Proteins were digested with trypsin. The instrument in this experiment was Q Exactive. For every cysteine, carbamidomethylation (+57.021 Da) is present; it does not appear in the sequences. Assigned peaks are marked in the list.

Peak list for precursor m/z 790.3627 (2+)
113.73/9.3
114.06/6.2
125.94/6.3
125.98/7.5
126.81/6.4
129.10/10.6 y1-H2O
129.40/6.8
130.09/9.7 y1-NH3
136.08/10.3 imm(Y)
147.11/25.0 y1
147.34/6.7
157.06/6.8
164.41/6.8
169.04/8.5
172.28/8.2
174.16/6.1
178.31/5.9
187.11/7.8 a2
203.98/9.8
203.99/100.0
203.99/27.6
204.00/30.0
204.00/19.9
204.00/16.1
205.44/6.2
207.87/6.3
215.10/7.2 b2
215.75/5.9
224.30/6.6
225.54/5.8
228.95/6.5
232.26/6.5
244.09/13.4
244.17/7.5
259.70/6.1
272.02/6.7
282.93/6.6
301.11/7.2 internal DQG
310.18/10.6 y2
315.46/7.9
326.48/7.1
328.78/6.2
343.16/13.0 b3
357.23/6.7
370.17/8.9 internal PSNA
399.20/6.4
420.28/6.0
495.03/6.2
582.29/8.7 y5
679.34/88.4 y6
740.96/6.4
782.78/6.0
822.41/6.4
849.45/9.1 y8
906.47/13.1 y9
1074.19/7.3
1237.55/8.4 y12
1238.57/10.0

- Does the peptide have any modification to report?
  Negative.

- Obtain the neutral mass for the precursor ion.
  A neutral mass of 1578.711 Da follows from (m/z − 1.00728) × 2.

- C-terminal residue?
  Lysine, i.e. K.

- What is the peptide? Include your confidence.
  VDQGCNGGLPSNAYK (99%)

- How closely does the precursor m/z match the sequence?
  The m/z calculates to 790.3621, so the error is +0.8 ppm.

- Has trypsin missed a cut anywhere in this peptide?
  Missed cleavages: none.